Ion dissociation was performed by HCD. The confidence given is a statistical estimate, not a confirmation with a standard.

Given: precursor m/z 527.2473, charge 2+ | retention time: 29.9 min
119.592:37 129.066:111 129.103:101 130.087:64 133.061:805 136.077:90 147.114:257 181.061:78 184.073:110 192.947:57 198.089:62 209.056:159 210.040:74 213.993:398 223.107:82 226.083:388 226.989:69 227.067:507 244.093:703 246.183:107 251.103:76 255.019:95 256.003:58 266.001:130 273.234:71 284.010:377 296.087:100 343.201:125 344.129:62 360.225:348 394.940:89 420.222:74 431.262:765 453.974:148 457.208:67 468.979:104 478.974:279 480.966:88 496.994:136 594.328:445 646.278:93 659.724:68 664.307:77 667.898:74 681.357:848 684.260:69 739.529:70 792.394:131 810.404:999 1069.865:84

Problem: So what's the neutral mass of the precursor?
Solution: From (m/z − 1.00728) × 2 we get 1052.480 Da.

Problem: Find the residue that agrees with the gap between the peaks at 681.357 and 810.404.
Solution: A gap of 129.047 fits glutamate (E), residue mass 129.043.

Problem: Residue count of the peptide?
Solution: It contains 9 residues.

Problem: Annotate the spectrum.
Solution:
| m/z | ion |
|---|---|
| 147.114 | y1 +K |
| 246.183 | y2 +V |
| 360.225 | y3 +N |
| 431.262 | y4 +A |
| 594.328 | y5 +Y |
| 681.357 | y6 +S |
| 810.404 | y7 +E |
| 244.093 | b2 +DQ |
| 129.103 | y1-H2O |
| 130.087 | y1-NH3 |
| 343.201 | y3-NH3 |
| 792.394 | y7-H2O |
| 226.083 | b2-H2O |
| 227.067 | b2-NH3 |
| 223.107 | int(SY-CO) |
| 251.103 | int(SY) |
| 136.077 | imm(Y) |

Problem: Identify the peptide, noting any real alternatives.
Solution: DQESYANVK
Est. probability: 99%

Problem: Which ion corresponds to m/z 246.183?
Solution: The annotation at m/z 246.183 is y2, which stands for the last 2 residues (VK), charge 1+.

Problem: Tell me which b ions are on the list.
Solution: b2.

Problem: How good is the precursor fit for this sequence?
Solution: Against the calculated m/z of 527.2460, the error is +2.5 ppm.

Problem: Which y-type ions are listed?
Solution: y1, y2, y3, y4, y5, y6 and y7.